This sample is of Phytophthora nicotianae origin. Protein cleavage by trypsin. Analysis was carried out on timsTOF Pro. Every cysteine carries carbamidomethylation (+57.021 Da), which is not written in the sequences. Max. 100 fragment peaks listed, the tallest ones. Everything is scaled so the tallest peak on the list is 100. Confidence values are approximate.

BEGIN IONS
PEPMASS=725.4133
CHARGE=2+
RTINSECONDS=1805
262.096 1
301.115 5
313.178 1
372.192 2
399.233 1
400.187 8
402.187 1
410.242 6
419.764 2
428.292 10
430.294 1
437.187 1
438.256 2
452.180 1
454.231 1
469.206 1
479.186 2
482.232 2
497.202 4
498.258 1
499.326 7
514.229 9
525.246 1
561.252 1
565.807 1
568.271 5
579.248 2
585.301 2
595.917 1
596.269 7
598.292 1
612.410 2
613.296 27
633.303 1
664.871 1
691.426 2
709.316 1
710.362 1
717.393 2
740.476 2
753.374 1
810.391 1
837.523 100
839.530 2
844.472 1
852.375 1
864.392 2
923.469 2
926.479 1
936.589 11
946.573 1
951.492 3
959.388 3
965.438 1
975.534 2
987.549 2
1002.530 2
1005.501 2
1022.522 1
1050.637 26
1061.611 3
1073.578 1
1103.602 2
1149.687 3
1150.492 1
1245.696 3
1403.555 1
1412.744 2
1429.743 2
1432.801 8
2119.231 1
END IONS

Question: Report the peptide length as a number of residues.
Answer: Length: 14 residues.

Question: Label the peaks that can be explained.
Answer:
y4 428.292
y5 499.326
y6 612.410
y7 740.476
y8 837.523
y9 936.589
y10 1050.637
y11 1149.687
b3 301.115
b4 400.187
b5 514.229
b6 613.296
b9 951.492
b10 1022.522
b5-17 497.202
b6-17 596.269
b10-17 1005.501
a4 372.192
a6 585.301
internal-VNVP 410.242

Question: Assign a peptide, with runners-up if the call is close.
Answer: DANVNVPQIAPLAK
Certainty: 99%

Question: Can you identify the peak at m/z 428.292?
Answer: The peak at m/z 428.292 comes from y4, that is, the last 4 residues (PLAK), charge 1+.

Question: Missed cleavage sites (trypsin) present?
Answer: It has none.

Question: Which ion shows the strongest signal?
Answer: Identity of m/z 837.523: y8 - the last 8 residues (PQIAPLAK), charge 1+.